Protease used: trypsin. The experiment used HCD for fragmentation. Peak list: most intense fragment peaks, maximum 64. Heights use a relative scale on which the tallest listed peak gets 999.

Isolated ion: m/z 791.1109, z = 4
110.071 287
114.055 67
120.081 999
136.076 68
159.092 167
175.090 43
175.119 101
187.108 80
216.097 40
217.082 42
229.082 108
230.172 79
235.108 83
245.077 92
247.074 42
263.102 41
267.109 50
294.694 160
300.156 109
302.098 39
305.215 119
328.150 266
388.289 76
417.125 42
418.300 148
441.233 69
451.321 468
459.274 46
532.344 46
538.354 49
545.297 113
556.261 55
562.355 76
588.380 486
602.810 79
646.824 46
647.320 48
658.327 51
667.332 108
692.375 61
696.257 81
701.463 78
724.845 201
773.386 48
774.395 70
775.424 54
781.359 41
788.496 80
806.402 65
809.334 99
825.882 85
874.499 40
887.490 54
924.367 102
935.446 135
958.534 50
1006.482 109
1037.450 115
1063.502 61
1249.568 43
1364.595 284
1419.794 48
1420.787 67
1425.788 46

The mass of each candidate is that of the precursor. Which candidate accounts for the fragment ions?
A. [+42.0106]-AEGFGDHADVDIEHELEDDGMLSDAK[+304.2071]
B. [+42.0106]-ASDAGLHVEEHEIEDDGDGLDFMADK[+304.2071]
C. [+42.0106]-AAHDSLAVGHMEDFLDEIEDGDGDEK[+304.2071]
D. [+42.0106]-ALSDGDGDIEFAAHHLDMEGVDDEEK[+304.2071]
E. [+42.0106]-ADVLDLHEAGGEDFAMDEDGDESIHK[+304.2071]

Answer: E
A count of matched b and y ions gives 2 for A, 3 for B, 2 for C, 2 for D and 22 for E.

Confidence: high
Ions assigned: 110.071 (imm. H); 114.055 (b1); 120.081 (imm. F); 217.082 (int ES); 229.082 (b2); 235.108 (int DF-CO); 245.077 (int ED); 247.074 (int MD); 263.102 (int DF); 267.109 (int HE); 294.694 (y2(2+)); 300.156 (a3); 302.098 (int GED); 305.215 (cleaved tag); 328.150 (b3); 417.125 (int DEDG); 441.233 (b4); 451.321 (y1); 459.274 (y5(2+)); 545.297 (y7(2+)); 556.261 (b5); 588.380 (y2); 602.810 (y8(2+)); 658.327 (y9-H2O(2+)); 667.332 (y9(2+)); 701.463 (y3); 724.845 (y10(2+)); 781.359 (y11-H2O(2+)); 788.496 (y4); 806.402 (b7); 825.882 (y12(2+)); 935.446 (b8); 1006.482 (b9); 1063.502 (b10); 1249.568 (b12); 1364.595 (b13)